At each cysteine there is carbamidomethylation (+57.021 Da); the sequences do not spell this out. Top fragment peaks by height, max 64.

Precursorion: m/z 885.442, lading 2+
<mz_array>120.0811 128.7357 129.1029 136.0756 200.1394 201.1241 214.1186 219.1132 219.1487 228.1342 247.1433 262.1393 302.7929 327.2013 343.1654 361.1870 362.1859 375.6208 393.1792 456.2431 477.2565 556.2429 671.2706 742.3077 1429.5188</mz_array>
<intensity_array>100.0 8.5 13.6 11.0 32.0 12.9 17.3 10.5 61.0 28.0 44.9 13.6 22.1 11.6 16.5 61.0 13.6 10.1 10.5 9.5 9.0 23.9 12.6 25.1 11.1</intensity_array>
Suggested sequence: FVNLVDLNIADYMDK
Est. probability: 99%
Other contenders: none in contention
Modified residues: none
Molecular formula: C80H124N18O25S
Calculated monoisotopic mass: 1768.8706 Da
Intensity explained: 81%
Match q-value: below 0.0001
Neutral mass: 1768.869 Da
Assigned peaks:
m/z 120.0811: immonium F
m/z 129.1029: y1-H2O
m/z 136.0756: immonium Y
m/z 200.1394: int(NL-CO)
m/z 214.1186: int(VN)
m/z 219.1487: a2
m/z 228.1342: int(NL)
m/z 247.1433: b2
m/z 262.1393: y2
m/z 327.2013: int(VNL)
m/z 361.1870: b3
m/z 393.1792: y3
m/z 456.2431: int(DLNI)
m/z 556.2429: y4
m/z 671.2706: y5
m/z 742.3077: y6

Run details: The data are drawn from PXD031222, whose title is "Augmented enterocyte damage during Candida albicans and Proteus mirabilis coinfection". Species listed for the study: Candida albicans and Proteus mirabilis HI4320. Recorded for this sample: strain: HI4320; medium: KBM cell culture medium; treatment: none (unconditioned medium); time: 5 h. Digestion of the proteins employed trypsin. What were the spectra measured on? Q Exactive HF.